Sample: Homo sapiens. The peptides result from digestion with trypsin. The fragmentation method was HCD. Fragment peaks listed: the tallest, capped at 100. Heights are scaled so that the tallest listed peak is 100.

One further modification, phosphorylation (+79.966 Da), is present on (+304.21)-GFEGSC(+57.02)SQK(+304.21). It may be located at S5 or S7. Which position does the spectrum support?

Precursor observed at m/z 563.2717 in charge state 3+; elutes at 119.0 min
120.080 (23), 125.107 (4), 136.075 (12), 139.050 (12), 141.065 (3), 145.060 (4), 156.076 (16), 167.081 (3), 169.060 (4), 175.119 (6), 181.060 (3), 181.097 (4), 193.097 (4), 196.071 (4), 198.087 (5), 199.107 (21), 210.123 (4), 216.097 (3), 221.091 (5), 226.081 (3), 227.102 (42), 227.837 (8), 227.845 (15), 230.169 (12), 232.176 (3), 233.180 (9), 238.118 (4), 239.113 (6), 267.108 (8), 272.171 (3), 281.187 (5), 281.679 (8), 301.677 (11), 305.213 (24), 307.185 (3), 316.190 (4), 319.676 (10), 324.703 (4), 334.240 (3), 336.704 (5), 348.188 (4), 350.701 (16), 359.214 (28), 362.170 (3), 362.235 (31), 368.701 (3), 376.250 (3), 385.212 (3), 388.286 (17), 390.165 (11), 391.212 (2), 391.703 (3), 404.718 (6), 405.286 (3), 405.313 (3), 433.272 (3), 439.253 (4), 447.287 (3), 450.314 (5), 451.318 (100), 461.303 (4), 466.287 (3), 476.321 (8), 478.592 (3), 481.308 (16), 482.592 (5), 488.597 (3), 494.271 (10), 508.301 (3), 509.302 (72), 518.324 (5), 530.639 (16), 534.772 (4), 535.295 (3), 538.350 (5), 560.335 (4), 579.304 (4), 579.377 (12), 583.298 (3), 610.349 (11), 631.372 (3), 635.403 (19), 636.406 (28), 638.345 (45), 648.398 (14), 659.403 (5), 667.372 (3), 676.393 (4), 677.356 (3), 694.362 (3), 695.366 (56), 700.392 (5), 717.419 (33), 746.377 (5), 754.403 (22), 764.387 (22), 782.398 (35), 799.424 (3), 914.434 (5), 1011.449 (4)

Modified at S7: (+304.21)-GFEGSC(+57.02)S(+79.97)QK(+304.21). The fragment evidence, y3 at 746.377 and b5 at 782.398, agrees with S7 but not with S5.

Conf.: 0.99
Peak identities:
| m/z | ion |
|---|---|
| 120.080 | Imm-F |
| 145.060 | int GS |
| 281.679 | y2-NH3++ |
| 305.213 | intact tag |
| 324.703 | y3-H3PO4++ |
| 334.240 | a1 |
| 362.235 | b1 |
| 404.718 | y4-H3PO4++ |
| 451.318 | y1 |
| 481.308 | a2 |
| 509.302 | b2 |
| 579.377 | y2 |
| 610.349 | a3 |
| 638.345 | b3 |
| 648.398 | y3-H3PO4 |
| 667.372 | a4 |
| 677.356 | b4-H2O |
| 695.366 | b4 |
| 746.377 | y3 |
| 754.403 | a5 |
| 764.387 | b5-H2O |
| 782.398 | b5 |
| 1011.449 | b7-H3PO4 |